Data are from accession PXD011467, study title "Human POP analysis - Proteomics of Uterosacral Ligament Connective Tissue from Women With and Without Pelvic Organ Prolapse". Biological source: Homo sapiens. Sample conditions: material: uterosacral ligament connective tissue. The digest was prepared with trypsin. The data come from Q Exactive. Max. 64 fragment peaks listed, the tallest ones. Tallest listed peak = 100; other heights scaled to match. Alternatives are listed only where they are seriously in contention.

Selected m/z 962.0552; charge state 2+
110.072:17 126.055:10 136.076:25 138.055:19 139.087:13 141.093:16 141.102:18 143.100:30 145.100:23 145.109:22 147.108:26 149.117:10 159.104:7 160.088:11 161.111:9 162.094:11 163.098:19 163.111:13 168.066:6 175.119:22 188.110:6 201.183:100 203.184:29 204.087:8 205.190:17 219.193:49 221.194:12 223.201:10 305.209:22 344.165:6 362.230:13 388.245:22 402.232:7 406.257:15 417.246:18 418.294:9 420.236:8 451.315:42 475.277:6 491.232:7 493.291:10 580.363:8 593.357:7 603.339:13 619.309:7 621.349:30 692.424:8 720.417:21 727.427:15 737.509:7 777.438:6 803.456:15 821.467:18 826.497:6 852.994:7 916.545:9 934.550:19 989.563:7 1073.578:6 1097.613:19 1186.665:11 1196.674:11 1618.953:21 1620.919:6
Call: [+304.2054]-TSQVTLYVFEK[+304.2054]
Certainty: confident
Molecular formula: C75[13C]14H143N19[15N]2O25 | Calculated mass: 1922.0974 Da | Error: -0.8 ppm | Share of listed intensity explained: 31% | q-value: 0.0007 | From protein: Myelin protein P0 (MPZ, P25189) | Taxon: Homo sapiens | Precursor neutral mass: 1922.096 Da | Residues the ladder does not order: none
Assignments: 451.32 y_1 | 580.36 y_2 | 727.43 y_3 | 826.50 y_4 | 989.56 y_5 | 406.26 b_1 | 493.29 b_2 | 621.35 b_3 | 720.42 b_4 | 821.47 b_5 | 934.55 b_6 | 1097.61 b_7 | 1196.67 b_8 | 1186.67 y_7-NH3 | 475.28 b_2-H2O | 603.34 b_3-H2O | 803.46 b_5-H2O | 916.55 b_6-H2O | 593.36 a_3 | 692.42 a_4 | 136.08 immonium Y